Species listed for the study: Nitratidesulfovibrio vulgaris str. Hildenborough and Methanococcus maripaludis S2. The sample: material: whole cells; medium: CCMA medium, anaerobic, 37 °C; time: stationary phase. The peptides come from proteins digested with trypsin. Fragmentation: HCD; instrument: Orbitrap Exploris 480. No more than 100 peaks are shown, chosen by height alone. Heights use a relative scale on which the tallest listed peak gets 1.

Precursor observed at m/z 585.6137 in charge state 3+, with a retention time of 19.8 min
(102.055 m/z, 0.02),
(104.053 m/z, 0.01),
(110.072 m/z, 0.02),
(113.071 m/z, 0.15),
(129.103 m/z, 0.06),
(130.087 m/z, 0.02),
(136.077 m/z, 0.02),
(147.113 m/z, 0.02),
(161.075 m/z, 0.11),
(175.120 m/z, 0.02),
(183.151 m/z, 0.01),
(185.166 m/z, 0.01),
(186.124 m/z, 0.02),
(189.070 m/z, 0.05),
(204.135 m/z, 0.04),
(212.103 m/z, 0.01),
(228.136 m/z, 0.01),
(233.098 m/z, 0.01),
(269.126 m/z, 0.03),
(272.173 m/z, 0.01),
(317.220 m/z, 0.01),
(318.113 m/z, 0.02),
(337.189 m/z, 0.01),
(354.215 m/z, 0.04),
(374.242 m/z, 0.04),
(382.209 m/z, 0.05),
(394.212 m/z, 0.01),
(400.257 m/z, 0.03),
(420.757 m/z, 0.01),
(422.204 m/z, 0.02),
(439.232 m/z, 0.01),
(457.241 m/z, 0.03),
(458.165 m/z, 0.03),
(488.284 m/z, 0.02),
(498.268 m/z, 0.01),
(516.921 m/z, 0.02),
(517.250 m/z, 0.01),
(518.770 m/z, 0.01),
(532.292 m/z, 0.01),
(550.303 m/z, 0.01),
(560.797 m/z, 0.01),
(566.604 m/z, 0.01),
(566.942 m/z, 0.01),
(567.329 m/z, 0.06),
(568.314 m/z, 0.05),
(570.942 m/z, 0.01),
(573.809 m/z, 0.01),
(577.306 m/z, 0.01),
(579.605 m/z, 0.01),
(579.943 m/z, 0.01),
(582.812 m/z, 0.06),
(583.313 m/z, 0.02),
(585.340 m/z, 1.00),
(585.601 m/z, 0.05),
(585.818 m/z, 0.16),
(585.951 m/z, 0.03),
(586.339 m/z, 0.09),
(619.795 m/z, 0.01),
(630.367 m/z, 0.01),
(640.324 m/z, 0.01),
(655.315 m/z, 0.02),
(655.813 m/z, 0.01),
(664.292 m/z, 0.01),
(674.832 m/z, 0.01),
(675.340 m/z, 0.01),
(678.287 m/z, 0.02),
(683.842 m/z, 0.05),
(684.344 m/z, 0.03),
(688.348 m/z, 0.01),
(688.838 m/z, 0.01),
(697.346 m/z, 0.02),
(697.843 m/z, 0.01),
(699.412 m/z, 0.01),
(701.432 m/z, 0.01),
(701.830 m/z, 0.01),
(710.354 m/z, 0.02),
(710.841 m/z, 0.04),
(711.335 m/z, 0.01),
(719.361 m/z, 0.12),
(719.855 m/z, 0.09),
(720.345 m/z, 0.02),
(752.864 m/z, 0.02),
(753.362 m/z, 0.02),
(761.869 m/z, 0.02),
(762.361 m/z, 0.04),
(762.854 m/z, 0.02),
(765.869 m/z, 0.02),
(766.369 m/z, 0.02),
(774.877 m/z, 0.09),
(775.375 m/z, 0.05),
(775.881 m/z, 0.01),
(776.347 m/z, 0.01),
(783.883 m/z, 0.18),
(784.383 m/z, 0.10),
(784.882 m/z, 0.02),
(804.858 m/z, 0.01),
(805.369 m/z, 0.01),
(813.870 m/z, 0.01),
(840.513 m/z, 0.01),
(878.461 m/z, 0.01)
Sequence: unidentified